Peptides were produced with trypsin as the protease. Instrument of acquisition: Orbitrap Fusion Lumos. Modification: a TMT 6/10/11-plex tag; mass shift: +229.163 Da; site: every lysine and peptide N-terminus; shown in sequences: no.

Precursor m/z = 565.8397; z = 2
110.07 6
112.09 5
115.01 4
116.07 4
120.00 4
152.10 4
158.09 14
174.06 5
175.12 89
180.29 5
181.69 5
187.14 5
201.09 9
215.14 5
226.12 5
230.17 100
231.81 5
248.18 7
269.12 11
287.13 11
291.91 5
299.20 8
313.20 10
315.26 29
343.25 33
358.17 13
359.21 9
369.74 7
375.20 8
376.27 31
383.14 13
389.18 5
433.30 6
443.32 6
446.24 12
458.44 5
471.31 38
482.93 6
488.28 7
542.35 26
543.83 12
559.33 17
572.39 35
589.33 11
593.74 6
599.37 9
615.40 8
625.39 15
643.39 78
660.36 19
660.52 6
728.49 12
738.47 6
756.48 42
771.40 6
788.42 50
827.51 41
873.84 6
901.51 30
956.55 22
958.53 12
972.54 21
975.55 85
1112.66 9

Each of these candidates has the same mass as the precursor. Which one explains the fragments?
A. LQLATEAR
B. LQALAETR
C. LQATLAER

Answer: C

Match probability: 99%
Annotation: 230.17 is cleaved tag, 175.12 is y1, 643.39 is b4, 788.42 is y7, 756.48 is b5, 827.51 is b6, 471.31 is b2, 343.25 is b1, 315.26 is a1, 542.35 is b3, 956.55 is b7, 660.36 is y6, 625.39 is b4-H2O, 158.09 is y1-NH3, 358.17 is y3-NH3, 728.49 is a5, 287.13 is y2-NH3, 589.33 is y5, 201.09 is int AE, 375.20 is y3, 615.40 is a4, 488.28 is y4, 771.40 is y7-NH3, 738.47 is b5-H2O, 443.32 is a2, 215.14 is int TL, 187.14 is int TL-CO, 112.09 is Imm-R-NH3